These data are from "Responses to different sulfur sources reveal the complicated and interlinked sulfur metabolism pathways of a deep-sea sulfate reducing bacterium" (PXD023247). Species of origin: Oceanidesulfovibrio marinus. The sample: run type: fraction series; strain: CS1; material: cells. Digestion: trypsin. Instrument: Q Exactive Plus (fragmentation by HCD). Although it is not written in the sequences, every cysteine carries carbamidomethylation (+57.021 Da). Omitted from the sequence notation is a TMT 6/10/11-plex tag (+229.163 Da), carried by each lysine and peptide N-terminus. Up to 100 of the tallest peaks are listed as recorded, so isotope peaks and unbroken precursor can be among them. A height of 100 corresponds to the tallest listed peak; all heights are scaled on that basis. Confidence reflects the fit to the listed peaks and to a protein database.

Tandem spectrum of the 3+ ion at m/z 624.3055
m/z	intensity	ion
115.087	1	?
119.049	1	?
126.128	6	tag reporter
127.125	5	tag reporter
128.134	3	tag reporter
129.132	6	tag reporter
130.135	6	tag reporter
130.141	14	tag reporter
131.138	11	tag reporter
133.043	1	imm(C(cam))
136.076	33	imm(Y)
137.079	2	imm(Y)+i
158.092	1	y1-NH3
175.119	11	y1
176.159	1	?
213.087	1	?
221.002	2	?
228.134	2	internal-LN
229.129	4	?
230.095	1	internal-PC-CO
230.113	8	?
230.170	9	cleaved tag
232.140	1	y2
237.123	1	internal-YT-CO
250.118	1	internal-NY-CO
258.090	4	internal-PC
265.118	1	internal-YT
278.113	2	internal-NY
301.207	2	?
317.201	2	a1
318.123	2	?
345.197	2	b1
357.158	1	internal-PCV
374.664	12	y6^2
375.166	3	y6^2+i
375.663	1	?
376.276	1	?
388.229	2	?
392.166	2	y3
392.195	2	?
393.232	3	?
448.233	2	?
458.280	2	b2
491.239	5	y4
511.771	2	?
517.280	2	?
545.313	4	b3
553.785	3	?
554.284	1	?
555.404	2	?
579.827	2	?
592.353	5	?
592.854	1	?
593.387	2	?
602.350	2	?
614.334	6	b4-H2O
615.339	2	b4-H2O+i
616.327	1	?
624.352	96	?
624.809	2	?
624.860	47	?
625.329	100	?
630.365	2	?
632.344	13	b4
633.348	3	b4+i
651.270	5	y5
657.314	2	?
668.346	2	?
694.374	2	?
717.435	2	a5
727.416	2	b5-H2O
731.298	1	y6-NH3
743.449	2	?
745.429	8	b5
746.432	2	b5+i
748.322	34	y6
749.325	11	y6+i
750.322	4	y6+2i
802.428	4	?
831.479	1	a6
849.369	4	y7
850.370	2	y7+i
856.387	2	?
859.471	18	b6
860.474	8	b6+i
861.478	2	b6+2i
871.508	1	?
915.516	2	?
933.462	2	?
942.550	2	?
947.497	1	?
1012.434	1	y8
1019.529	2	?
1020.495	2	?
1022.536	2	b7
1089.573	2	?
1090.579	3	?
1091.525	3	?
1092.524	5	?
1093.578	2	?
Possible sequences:
* DLSSLNYTPCVCGR - secure, 99%
Chemical formula: C75[13C]4H128N21[15N]O26S2; Calculated mass: 1869.8916 Da; Share of listed intensity explained: 46%; Protein match: Phenylacetate-coenzyme A ligase (E8L03_02535, A0ABX6NE47); Location: 302-315; Measured neutral mass: 1869.895 Da; Order not fixed by the main ion series: none
Probable co-eluting peptide: ASEIIQAMR [z=2] - 517.280 [b3] | 630.365 [b4] | 743.449 [b5] | 871.508 [b6] | 942.550 [b7] | 947.497 [y8]